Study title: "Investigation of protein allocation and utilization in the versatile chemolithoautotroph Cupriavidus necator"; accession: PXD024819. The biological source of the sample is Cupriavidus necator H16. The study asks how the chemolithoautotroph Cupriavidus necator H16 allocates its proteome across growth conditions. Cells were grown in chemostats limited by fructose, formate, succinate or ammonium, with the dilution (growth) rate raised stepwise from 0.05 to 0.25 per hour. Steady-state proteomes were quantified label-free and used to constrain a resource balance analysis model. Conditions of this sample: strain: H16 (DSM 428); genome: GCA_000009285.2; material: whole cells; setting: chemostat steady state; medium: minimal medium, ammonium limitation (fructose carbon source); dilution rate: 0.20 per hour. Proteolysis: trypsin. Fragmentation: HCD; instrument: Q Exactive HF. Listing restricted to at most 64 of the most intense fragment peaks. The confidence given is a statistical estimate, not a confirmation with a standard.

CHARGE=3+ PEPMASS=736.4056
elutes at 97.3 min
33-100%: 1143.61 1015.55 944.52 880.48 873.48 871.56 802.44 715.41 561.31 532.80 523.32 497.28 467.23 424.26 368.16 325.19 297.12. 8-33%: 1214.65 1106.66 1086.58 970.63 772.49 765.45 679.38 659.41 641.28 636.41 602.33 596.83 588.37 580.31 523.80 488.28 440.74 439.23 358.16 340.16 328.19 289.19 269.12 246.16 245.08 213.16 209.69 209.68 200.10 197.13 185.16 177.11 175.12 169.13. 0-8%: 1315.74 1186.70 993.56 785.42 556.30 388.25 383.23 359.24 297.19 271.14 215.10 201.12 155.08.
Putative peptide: (+26.02)-VAQVVLEDLAGAAAASINELAR [moderate]
Neutral mass: 2206.195 Da
Annotation:
mz,ion
175.12,y1
246.16,y2
359.24,y3
488.28,y4
602.33,y5
715.41,y6
802.44,y7
873.48,y8
944.52,y9
1015.55,y10
1086.58,y11
1143.61,y12
1214.65,y13
197.13,b2
325.19,b3
424.26,b4
523.32,b5
636.41,b6
765.45,b7
880.48,b8
993.56,b9
785.42,y7-NH3
169.13,a2
297.19,a3
185.16,int. VL-CO
200.10,int. AQ
201.12,int. SI
213.16,int. VL
245.08,int. ED
271.14,int. AGAA
358.16,int. LED